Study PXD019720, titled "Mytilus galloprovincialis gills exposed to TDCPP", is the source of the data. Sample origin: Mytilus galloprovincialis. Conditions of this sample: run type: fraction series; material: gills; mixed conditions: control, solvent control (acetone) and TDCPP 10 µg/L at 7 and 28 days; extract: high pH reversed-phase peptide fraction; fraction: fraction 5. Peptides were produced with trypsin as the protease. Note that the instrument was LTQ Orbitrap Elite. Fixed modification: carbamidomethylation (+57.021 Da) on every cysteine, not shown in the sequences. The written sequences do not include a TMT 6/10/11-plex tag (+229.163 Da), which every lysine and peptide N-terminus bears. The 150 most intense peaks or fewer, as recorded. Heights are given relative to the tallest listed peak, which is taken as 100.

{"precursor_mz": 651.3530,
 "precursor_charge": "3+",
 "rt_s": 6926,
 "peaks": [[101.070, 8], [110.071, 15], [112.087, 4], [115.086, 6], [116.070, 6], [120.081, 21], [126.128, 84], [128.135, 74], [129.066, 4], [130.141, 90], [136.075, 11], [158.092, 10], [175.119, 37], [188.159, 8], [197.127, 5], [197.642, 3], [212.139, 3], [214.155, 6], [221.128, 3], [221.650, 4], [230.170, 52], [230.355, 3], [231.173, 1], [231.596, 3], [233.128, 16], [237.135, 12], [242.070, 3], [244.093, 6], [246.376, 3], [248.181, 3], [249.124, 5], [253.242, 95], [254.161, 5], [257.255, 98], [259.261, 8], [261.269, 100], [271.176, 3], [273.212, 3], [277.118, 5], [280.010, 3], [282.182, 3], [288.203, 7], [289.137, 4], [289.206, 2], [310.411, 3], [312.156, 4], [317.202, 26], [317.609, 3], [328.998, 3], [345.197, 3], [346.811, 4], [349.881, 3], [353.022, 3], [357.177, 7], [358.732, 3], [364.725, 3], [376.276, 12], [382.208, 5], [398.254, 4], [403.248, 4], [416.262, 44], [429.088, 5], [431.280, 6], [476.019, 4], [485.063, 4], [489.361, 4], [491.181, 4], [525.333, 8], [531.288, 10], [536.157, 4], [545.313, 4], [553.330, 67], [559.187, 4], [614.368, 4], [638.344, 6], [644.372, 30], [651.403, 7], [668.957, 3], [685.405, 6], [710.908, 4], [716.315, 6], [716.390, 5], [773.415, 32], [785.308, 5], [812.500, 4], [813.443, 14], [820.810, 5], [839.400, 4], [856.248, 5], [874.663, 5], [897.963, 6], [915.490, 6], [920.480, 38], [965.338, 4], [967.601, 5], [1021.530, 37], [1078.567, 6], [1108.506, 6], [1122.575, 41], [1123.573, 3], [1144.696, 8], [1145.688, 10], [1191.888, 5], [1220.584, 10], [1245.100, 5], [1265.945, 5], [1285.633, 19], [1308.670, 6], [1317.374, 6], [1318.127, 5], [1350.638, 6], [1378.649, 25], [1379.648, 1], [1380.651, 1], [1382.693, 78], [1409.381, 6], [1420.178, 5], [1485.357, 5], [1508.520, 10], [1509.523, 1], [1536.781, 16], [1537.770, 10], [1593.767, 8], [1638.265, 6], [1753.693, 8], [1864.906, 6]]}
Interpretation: SPRPYTTFELDQIR
Confidence: almost certain, 99%
PTMs: only the fixed ones | Chemical formula: C85[13C]4H139N22[15N]O26 | Error: +0.3 ppm | From protein: DUF4795 domain-containing protein (MGAL_10B048926, A0A8B6G5Q9) | Residues: 607-620 | Taxon: Mytilus galloprovincialis | Observed mass: 1951.037 Da | Stretches of unproven order: P2-R3
Fragment assignments:
- Q immonium, 101.070
- R-NH3 immonium, 112.087
- F immonium, 120.081
- reporter ion, 126.128
- reporter ion, 128.135
- reporter ion, 130.141
- Y immonium, 136.075
- y1-NH3, 158.092
- y1, 175.119
- TF-CO internal, 221.128
- cleaved tag, 230.170
- cleaved tag+i, 231.173
- DQ internal, 244.093
- TF internal, 249.124
- PR internal, 254.161
- y2-NH3, 271.176
- FE internal, 277.118
- y2, 288.203
- y2+i, 289.206
- b1, 317.202
- LDQ internal, 357.177
- y3, 416.262
- y4, 531.288
- b3-NH3, 553.330
- y5, 644.372
- y6, 773.415
- b5-NH3, 813.443
- y7, 920.480
- y8, 1021.530
- y9, 1122.575
- y9+i, 1123.573
- y10, 1285.633
- b9, 1308.670
- y11, 1382.693
- b11, 1536.781